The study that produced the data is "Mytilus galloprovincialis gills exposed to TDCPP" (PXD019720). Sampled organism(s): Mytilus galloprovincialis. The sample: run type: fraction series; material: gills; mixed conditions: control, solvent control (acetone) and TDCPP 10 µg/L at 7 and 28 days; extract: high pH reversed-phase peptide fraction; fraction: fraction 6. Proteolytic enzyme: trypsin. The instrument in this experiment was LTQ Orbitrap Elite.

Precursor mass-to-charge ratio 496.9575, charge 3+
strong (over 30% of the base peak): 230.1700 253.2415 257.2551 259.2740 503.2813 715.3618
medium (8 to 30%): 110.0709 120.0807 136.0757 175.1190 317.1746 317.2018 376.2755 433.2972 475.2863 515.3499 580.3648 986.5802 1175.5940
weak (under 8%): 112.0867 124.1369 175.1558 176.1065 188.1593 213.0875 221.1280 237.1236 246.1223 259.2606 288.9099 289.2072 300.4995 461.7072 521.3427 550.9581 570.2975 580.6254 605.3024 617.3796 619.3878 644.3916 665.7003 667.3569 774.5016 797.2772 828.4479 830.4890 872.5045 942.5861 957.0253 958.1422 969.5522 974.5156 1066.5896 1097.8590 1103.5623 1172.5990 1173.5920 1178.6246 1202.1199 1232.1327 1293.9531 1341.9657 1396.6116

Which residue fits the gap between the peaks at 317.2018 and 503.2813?
Observed 186.0795, residue mass 186.0793, matched to tryptophan (W).

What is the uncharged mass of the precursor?
Neutral mass: 1487.851 Da; formula: (m/z − 1.00728) × 3.

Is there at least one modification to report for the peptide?
Yes. The peptide carries the following: a TMT 6/10/11-plex tag on the N-terminus and a TMT 6/10/11-plex tag on K7.

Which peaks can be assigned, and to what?
- 112.0867: Imm-R-NH3
- 175.1190: y1
- 230.1700: whole tag
- 289.2072: a1
- 317.2018: b1
- 475.2863: a2
- 503.2813: b2
- 515.3499: y2-NH3
- 644.3916: y3-NH3
- 715.3618: b4
- 774.5016: y4
- 828.4479: b5
- 872.5045: y5-NH3
- 969.5522: y6-NH3
- 986.5802: y6

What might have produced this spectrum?
[TMT6plex]-SWPDLEK[TMT6plex]R [near certain, 98%]

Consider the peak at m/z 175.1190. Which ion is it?
The ion y1 gives the peak at m/z 175.1190; it corresponds to the last residue (R), charge 1+.

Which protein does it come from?
2-amino-3-carboxymuconate-6-semialdehyde decarboxylase (MGAL_10B011172, A0A8B6CKV7), residues 13 to 20.

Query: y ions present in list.
y1, y4 and y6.